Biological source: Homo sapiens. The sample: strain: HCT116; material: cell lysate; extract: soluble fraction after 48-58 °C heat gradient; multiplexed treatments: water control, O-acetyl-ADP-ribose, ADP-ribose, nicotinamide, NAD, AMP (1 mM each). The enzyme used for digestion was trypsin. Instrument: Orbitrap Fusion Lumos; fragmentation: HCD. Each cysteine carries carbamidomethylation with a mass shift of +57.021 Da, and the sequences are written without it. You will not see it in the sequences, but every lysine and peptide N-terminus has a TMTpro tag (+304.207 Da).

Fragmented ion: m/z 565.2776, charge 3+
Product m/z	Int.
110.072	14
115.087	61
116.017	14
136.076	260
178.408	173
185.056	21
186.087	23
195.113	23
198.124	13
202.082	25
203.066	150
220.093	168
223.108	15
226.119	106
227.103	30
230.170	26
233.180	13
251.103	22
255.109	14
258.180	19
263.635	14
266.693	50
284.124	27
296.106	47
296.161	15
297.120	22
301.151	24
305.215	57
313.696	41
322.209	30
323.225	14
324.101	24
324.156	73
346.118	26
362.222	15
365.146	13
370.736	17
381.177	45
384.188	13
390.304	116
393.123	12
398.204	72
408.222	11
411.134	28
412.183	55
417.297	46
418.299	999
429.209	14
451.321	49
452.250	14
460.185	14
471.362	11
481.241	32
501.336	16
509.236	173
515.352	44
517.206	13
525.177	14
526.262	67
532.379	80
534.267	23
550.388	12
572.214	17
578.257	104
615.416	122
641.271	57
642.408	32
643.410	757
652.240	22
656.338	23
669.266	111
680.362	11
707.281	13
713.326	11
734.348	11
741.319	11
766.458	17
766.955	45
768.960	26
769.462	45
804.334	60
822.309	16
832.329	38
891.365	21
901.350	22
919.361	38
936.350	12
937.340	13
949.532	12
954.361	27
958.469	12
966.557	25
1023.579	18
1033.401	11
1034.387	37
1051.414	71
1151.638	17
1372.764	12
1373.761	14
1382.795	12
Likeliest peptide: LPQPPEGQCYSN
Est. probability: 99%
Competing matches: none close
Formula: C67[13C]7H113N17[15N]2O24S
Intensity explained: 69%
Cleavages seen: 8 of 11
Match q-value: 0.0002
Organism: Homo sapiens
Precursor neutral mass: 1692.811 Da
Residues the ladder does not order: P5-E6, C9-Y10, S11-N12
Labelled peaks: 418.299: b1, 643.410: b3, 136.076: immonium Y, 509.236: int(PPEGQ), 220.093: y2, 203.066: y2-17, 615.416: a3, 390.304: a1, 669.266: int(PPEGQC), 226.119: int(PQ), 324.156: int(PPE), 1051.414: y9, 305.215: whole tag, 412.183: int(PEGQ), 296.106: int(CY-28), 381.177: int(PPEG), 515.352: b2, 1034.387: y9-17, 227.103: int(PE), 411.134: int(CYS), 284.124: int(PEG), 954.361: y8, 346.118: int(GQC), 966.557: b6, 202.082: y2-18, 324.101: int(CY), 186.087: int(GQ), 195.113: int(PP), 251.103: int(YS), 1023.579: b7, 1151.638: b8, 572.214: int(PEGQC), 223.108: int(YS-28), 525.177: y4-18, 937.340: y8-17, 365.146: y3-18, 198.124: int(PQ-28), 393.123: int(CYS-18), 936.350: y8-18, 949.532: b6-17, 1033.401: y9-18